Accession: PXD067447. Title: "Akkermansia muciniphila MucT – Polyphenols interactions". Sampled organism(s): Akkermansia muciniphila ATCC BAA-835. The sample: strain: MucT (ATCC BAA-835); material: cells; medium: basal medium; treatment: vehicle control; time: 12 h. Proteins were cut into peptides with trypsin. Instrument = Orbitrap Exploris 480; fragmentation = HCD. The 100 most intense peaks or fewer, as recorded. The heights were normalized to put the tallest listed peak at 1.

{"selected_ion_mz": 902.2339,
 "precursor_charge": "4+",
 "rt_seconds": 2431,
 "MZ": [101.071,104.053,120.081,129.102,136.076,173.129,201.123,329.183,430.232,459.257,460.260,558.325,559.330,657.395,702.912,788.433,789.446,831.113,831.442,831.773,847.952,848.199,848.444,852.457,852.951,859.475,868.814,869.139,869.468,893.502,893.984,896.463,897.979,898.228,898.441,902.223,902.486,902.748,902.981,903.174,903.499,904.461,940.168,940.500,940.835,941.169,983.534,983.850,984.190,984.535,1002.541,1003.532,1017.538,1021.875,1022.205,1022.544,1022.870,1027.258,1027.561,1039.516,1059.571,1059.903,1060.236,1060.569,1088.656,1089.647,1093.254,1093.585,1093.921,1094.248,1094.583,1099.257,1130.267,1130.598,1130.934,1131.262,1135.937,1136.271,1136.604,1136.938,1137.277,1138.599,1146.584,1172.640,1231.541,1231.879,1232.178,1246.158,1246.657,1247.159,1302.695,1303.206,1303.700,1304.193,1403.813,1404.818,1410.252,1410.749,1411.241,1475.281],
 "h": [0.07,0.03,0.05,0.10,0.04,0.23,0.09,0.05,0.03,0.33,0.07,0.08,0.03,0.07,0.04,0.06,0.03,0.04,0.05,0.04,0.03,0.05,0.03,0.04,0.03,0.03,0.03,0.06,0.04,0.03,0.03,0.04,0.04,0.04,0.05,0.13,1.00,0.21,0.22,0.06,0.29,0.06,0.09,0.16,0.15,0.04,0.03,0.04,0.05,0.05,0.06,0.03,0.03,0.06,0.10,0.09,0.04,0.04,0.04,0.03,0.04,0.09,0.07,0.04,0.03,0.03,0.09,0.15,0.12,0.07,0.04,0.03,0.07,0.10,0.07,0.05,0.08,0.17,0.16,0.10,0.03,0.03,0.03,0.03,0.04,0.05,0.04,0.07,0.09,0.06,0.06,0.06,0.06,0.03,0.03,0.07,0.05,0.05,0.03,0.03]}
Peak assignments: y4 (459.26), y5 (558.33), y6 (657.40), y7 (788.43), y9 (1002.54), y11 (1172.64), y28(3+) (983.53), y29(3+) (1021.88), y30(3+) (1059.57), y31(3+) (1093.25), y32(3+) (1135.94), b2 (201.12), b3 (329.18), b4 (430.23), b24(2+) (1246.16), b24(3+) (831.11), b25(2+) (1302.70), b27(3+) (940.17), b28(3+) (983.85), y1-H2O (129.10), a2 (173.13), precursor-NH3(4+) (897.98), immonium Q (101.07), immonium M (104.05), immonium F (120.08), y4+i (460.26), y5+i (559.33), b24(3+)+i (831.44), b24(3+)+2i (831.77), precursor-NH3(4+)+i (898.23), b27(3+)+i (940.50), b27(3+)+2i (940.84), b27(3+)+3i (941.17), b28(3+)+i (984.19), y29(3+)+i (1022.21), y29(3+)+2i (1022.54), y29(3+)+3i (1022.87), y30(3+)+i (1059.90), y30(3+)+2i (1060.24), y30(3+)+3i (1060.57), y31(3+)+i (1093.59), y31(3+)+2i (1093.92), y31(3+)+3i (1094.25), y32(3+)+i (1136.27), y32(3+)+2i (1136.60), y32(3+)+3i (1136.94), b24(2+)+i (1246.66), b24(2+)+2i (1247.16), b25(2+)+i (1303.21), b25(2+)+2i (1303.70), b25(2+)+3i (1304.19)
Call: TVQTLDALKNLGFKEATRSGCSIGIVDMVVPSQK
Confidence: 0.99
Alternatives: none
PTMs: none
Theoretical neutral mass: 3604.8957 Da
Bond coverage: 12 of 33
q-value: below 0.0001
From protein: DNA-directed RNA polymerase subunit beta' (rpoC, B2UQY1)
Location: 628-661
Organism: Akkermansia muciniphila
Precursor neutral mass: 3604.906 Da
Residues the ladder does not order: T1-V2, A7-I23, V26-D27, P31-K34